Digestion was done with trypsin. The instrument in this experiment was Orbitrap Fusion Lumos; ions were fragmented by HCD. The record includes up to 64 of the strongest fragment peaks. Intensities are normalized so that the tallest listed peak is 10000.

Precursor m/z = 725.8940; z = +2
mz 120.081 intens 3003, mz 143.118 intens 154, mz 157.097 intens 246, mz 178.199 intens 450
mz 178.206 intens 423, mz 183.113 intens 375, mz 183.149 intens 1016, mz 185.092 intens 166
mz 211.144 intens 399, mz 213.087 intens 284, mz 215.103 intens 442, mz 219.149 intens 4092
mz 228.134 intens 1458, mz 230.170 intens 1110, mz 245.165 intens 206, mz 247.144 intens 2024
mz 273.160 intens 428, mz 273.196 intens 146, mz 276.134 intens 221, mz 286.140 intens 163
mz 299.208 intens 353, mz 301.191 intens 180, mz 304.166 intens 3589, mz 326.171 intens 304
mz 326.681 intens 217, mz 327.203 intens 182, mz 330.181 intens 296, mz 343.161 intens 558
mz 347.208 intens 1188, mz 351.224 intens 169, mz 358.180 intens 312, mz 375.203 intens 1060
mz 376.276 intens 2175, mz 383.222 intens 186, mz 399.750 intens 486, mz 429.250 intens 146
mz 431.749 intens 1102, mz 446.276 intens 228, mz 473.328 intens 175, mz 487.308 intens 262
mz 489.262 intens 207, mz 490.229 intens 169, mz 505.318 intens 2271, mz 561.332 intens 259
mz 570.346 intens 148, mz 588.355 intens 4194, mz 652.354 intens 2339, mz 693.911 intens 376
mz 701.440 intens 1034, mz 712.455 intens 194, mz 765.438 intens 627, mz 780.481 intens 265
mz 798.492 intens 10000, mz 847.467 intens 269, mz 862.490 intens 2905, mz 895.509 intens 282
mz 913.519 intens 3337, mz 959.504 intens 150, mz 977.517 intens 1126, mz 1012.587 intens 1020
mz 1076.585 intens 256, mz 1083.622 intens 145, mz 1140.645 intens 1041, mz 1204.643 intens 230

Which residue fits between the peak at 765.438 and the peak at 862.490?
Gap 97.052: proline (P), residue mass 97.053.

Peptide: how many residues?
It has 11 residues.

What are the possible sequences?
{"FVGAVDPIM[+15.9949]EK[+229.1629]": "near certain"}

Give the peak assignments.
376.276  y1
505.318  y2
652.354  y3
765.438  y4
862.490  y5
431.749  y5^2
977.517  y6
489.262  y6^2
1076.585  y7
1204.643  y9
247.144  b2
304.166  b3
375.203  b4
487.308  y2-H2O
588.355  y3-CH4SO
701.440  y4-CH4SO
798.492  y5-CH4SO
399.750  y5-CH4SO^2
913.519  y6-CH4SO
959.504  y6-H2O
1012.587  y7-CH4SO
1083.622  y8-CH4SO
1140.645  y9-CH4SO
219.149  a2
347.208  a4
157.097  internal VG
183.149  internal PI-CO
185.092  internal DP-CO
211.144  internal PI
213.087  internal DP
215.103  internal VD
228.134  internal VGA
286.140  internal AVD
326.171  internal DPI
327.203  internal VGAV
343.161  internal GAVD
358.180  internal PIM[+15.9949]
120.081  immonium F
230.170  tag ion

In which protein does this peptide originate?
Argininosuccinate lyase (Asl, Q91YI0), residues 13 to 23.